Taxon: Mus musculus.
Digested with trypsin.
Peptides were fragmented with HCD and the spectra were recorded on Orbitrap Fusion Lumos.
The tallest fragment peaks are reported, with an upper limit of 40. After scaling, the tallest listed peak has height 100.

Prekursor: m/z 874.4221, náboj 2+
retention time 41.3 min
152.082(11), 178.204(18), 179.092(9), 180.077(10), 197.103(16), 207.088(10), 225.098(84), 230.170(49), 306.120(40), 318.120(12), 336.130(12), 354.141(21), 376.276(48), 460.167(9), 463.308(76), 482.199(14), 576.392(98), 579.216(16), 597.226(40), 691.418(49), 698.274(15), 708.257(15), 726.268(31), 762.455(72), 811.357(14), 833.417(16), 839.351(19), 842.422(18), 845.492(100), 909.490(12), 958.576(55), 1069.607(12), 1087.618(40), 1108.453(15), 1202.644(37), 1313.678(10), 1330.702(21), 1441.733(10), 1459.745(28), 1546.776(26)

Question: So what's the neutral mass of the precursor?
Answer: 1746.830 Da, where the mass equals 2 times (m/z − 1.00728).

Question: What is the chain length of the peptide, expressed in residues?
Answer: Length: 13 residues.

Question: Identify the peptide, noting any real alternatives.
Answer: HSEQDELM(+15.99)ADISK(+229.16)
Est. probability: 99%
Other candidates: nothing close

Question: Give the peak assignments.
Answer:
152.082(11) n/a, 178.204(18) n/a, 179.092(9) n/a, 180.077(10) n/a, 197.103(16) a2, 207.088(10) b2-H2O, 225.098(84) b2, 230.170(49) whole tag, 306.120(40) n/a, 318.120(12) n/a, 336.130(12) b3-H2O, 354.141(21) b3, 376.276(48) y1, 460.167(9) internal SEQD, 463.308(76) y2, 482.199(14) b4, 576.392(98) y3, 579.216(16) b5-H2O, 597.226(40) b5, 691.418(49) y4, 698.274(15) a6, 708.257(15) b6-H2O, 726.268(31) b6, 762.455(72) y5, 811.357(14) a7, 833.417(16) n/a, 839.351(19) b7, 842.422(18) precursor-CH4SO^2, 845.492(100) y6-CH4SO, 909.490(12) y6, 958.576(55) y7-CH4SO, 1069.607(12) n/a, 1087.618(40) y8-CH4SO, 1108.453(15) b10-CH4SO, 1202.644(37) y9-CH4SO, 1313.678(10) n/a, 1330.702(21) y10-CH4SO, 1441.733(10) n/a, 1459.745(28) y11-CH4SO, 1546.776(26) y12-CH4SO

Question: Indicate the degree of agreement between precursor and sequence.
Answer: Calc. m/z 874.4221, error 0.0 ppm.

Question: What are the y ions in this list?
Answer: y1, y2, y3, y4, y5 and y6.

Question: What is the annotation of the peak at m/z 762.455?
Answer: For m/z 762.455, the assignment is y5: the last 5 residues (ADISK), charge 1+.